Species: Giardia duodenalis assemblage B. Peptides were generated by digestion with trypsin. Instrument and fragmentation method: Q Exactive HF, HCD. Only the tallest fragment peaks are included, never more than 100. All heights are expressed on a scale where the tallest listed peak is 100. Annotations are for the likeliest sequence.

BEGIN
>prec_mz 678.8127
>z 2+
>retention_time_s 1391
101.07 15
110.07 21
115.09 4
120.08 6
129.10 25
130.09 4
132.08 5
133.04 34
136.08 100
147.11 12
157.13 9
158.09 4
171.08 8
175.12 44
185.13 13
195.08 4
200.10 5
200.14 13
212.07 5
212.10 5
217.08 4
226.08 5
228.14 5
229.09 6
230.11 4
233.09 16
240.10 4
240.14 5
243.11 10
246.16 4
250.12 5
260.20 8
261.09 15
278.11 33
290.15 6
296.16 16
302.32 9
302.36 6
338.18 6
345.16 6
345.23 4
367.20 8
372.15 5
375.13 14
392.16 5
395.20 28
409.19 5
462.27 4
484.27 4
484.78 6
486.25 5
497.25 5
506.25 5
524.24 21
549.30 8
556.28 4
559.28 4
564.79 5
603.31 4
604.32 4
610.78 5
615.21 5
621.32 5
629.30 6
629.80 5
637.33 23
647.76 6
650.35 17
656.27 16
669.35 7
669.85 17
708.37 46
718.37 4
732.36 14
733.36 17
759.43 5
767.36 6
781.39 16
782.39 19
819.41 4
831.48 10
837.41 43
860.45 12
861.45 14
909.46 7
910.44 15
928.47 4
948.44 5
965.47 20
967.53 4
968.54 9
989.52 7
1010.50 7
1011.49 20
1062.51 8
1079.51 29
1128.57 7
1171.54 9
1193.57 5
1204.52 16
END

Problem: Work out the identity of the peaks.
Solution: 101.07 (immonium Q) | 136.08 (immonium Y) | 158.09 (y1-NH3) | 175.12 (y1) | 250.12 (a2) | 261.09 (b2-NH3) | 278.11 (b2) | 338.18 (y2) | 375.13 (b3-NH3) | 392.16 (b3) | 395.20 (y3) | 524.24 (y4) | 637.33 (y5) | 708.37 (y6) | 819.41 (y7-H2O) | 837.41 (y7) | 948.44 (y8-NH3) | 965.47 (y8) | 1079.51 (y9) | 1193.57 (y10)

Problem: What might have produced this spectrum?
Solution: YNNQEALEGYR (confidence 99%)

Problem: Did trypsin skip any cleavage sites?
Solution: Count: 0.

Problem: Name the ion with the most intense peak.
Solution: The signal at m/z 136.08 is annotated immonium Y: the immonium ion of tyrosine.